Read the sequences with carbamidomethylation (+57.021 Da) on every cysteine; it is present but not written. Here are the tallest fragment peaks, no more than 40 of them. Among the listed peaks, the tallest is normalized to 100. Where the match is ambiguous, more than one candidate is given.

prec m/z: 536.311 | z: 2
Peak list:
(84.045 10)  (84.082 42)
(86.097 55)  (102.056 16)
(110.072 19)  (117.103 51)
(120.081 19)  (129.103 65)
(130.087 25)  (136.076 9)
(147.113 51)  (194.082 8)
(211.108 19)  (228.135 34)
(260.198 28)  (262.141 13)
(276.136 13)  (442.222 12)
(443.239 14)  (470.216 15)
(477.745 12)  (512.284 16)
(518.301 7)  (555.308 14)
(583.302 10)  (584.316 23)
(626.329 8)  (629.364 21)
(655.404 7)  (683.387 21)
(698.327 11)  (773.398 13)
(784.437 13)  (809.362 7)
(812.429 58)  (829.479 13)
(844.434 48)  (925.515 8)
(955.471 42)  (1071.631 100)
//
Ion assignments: 147.113 -> y1, 260.198 -> y2, 584.316 -> b6, 683.387 -> b7, 812.429 -> b8, 925.515 -> b9, 129.103 -> y1-H2O, 130.087 -> y1-NH3, 784.437 -> a8, 84.045 -> immonium E-H2O, 84.082 -> immonium K-NH3, 86.097 -> immonium L/I, 102.056 -> immonium E
Top hit: RAAEGVVELK
ID confidence: fairly high
Also possible: none close
PTMs: none
Theoretical neutral mass: 1070.6084 Da
Share of listed intensity explained: 43%
Protein match: Proline--tRNA ligase (proS1, A0ABY3YXE9)
Location: 536-545
Precursor neutral mass: 1070.607 Da

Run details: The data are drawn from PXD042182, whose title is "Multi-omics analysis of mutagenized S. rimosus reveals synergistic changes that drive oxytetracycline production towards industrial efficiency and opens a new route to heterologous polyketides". The sample was prepared from Streptomyces rimosus subsp. rimosus. Conditions of this sample: material: cells. The sample was digested using trypsin. These spectra were measured on Q Exactive HF. These are deconvoluted peaks, so an ion of higher charge, the precursor included, can appear at its 1+ m/z.